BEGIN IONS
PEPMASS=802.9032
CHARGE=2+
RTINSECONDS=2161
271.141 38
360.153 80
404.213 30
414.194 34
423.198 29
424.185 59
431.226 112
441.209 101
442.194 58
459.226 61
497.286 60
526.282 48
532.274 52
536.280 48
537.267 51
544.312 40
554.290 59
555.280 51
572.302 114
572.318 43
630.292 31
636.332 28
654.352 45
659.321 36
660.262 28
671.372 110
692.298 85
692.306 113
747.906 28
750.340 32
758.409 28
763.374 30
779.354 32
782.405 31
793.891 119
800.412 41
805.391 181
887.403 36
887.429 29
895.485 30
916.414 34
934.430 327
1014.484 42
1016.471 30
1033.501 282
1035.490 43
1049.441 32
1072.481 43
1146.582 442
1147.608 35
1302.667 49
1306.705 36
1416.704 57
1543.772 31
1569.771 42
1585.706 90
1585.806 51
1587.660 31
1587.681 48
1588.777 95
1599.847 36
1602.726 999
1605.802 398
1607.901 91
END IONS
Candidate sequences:
  STNGVLVELC[Carbamidomethyl]QEKQ, very high
Modifications: carbamidomethylation on C10 | Calculated mass: 1603.7876 Da | Explained intensity: 48% | Cleavages seen: 10 of 13 | Source protein: Methylmalonyl-CoA epimerase (mce, A0A3M7LE78) | Protein positions: 119-132 | Organism: Chryseobacterium nematophagum
What each peak is: internal NGV 271.141, b4 360.153, y3 404.213, a5 431.226, b5-18 441.209, b5-17 442.194, b5 459.226, y4 532.274, a6 544.312, b6-18 554.290, b6-17 555.280, b6 572.302, b7-17 654.352, b7 671.372, y5 692.306, b8-18 782.405, p-18^2+ 793.891, b8 800.412, y6 805.391, b9-18 895.485, y7-18 916.414, y7 934.430, y8-17 1016.471, y8 1033.501, y9 1146.582, y11 1302.667, y12 1416.704

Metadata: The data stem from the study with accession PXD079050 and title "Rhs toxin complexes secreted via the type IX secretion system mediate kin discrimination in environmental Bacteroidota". Origin (species): Chryseobacterium nematophagum. Experimental condition: material: culture supernatant (secreted proteins); time: overnight culture; extract: TCA precipitation. Cleavage enzyme: trypsin. Acquisition was done on timsTOF HT.